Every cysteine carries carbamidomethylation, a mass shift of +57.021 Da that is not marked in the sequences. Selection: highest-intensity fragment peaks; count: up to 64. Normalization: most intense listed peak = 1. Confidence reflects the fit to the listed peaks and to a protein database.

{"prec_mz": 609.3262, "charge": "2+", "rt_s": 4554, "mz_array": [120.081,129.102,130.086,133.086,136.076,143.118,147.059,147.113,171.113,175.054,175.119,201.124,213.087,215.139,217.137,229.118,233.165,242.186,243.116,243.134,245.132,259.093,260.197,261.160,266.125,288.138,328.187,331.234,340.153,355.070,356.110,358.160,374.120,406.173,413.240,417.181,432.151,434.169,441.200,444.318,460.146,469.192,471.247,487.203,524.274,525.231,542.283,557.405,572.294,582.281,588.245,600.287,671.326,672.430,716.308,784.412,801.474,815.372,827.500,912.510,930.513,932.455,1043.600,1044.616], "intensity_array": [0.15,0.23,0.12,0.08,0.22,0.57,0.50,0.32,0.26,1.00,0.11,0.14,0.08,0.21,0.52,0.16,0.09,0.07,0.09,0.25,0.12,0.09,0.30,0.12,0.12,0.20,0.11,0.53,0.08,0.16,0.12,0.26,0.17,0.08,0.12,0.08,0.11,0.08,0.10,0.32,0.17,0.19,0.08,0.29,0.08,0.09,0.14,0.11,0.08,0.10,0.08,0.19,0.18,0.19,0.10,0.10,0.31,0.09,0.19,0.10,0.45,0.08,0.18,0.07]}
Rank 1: [+43.0058]-MLEEDLLALK - high, 99%
PTMs: carbamylation on the N-terminus
Precursor error: +0.4 ppm
Order not fixed by the main ion series: none
What each peak is: 175.054 [b1]; 331.234 [y3]; 147.059 [a1]; 930.513 [y8]; 444.318 [y4]; 147.113 [y1]; 801.474 [y7]; 260.197 [y2]; 487.203 [int LEED]; 358.160 [int EDL]; 129.102 [y1-H2O]; 288.138 [b2]; 672.430 [y6]; 1043.600 [y9]; 374.120 [int EED]; 130.086 [y1-NH3]; 413.240 [int DLLA]; 356.110 [int EED-H2O]; 557.405 [y5]; 912.510 [y8-H2O]; 417.181 [b3]; 340.153 [int EDL-H2O]; 471.247 [int EDLL]; 242.186 [y2-H2O]

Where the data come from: Species sampled: Homo sapiens. Sample details: clinical group: histologically normal; time: adult; material: monocytes; extract: basic reversed-phase peptide fractionation; method: basic reversed-phase fractionation, LTQ Orbitrap Elite; fraction: 10. Fragmentation: HCD.